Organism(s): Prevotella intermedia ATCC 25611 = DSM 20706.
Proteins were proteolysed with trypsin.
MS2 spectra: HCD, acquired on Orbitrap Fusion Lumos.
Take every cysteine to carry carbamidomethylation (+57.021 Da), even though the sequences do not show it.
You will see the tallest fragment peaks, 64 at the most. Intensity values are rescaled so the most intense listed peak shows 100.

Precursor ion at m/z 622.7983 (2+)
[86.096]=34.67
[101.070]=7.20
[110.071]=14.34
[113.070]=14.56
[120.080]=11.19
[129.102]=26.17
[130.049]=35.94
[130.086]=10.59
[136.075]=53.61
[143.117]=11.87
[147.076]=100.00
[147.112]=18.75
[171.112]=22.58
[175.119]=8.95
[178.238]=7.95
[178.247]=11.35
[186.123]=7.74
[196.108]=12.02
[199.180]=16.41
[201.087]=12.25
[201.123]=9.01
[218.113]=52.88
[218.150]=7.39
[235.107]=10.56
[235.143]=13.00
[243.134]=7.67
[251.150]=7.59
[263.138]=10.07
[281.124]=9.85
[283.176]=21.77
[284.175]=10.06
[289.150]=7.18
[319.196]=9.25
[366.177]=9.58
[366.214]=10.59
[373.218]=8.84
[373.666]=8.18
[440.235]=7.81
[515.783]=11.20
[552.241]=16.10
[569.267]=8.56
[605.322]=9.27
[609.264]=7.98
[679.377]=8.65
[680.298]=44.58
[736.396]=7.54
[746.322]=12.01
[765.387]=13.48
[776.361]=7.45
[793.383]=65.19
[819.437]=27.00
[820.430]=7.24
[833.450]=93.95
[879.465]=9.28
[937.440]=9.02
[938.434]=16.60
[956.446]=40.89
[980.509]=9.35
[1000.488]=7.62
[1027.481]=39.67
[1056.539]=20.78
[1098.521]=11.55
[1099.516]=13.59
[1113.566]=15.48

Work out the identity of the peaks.
147.076 -> y1+ | 218.113 -> y2+ | 289.150 -> y3+ | 366.177 -> b3+ | 552.241 -> b5+ | 680.298 -> b6+ | 793.383 -> b7+ | 956.446 -> b8+ | 1027.481 -> b9+ | 1098.521 -> b10+ | 130.049 -> y1-NH3+ | 201.087 -> y2-NH3+ | 776.361 -> b7-NH3+ | 938.434 -> b8-H2O+ | 201.123 -> a2+ | 765.387 -> a7+ | 235.107 -> internal-YA | 251.150 -> internal-LH | 86.096 -> imm(L/I) | 101.070 -> imm(Q) | 110.071 -> imm(H) | 136.075 -> imm(Y) | 1099.516 -> b10+ M+1

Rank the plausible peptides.
DLHGEQLYAAQ, 99%